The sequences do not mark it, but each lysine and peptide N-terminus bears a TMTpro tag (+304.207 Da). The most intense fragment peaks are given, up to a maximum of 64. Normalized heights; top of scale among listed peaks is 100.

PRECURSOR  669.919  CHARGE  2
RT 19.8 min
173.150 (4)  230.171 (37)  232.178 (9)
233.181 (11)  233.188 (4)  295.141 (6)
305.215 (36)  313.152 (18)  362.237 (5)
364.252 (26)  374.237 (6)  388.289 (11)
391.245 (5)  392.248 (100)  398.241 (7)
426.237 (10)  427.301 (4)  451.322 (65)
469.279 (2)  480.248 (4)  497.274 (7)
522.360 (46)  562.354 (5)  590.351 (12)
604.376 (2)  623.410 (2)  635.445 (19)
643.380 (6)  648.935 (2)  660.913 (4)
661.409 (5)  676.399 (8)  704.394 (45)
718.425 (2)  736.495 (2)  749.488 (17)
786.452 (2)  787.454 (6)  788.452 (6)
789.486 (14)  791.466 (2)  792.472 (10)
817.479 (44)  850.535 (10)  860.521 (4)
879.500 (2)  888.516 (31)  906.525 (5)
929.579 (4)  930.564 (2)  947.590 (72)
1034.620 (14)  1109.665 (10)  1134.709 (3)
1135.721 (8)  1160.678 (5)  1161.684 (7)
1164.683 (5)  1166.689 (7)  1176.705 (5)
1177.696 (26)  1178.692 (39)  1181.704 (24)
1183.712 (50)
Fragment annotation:
m/z 451.32: y(1)
m/z 522.36: y(2)
m/z 635.45: y(3)
m/z 749.49: y(4)
m/z 850.54: y(5)
m/z 947.59: y(6)
m/z 392.25: b(1)
m/z 590.35: b(3)
m/z 704.39: b(4)
m/z 817.48: b(5)
m/z 888.52: b(6)
m/z 929.58: y(6)-H2O
m/z 930.56: y(6)-NH3
m/z 364.25: a(1)
m/z 562.35: a(3)
m/z 676.40: a(4)
m/z 789.49: a(5)
m/z 860.52: a(6)
m/z 660.91: prec-H2O^2+
m/z 661.41: prec-NH3^2+
m/z 295.14: internal PTN-H2O
m/z 313.15: internal PTN
m/z 426.24: internal PTNL
m/z 497.27: internal PTNLA
m/z 305.22: tag ion
Hits:
  SPTNLAK: secure, 99%
Formula: C47[13C]14H105N11[15N]4O17; Matched intensity: 63%; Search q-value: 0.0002; Precursor neutral mass: 1337.823 Da

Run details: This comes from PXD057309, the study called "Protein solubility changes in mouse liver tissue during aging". Sample: Mus musculus. The study examines how protein solubility changes in mouse liver with age, profiling soluble and insoluble (insolubilome) protein fractions. Liver tissue fractions from mice of different ages were TMT 18-plex labelled, pooled and fractionated, so each run holds all conditions. Digestion of the proteins employed trypsin. Instrument: Orbitrap Exploris 480; fragmentation: HCD.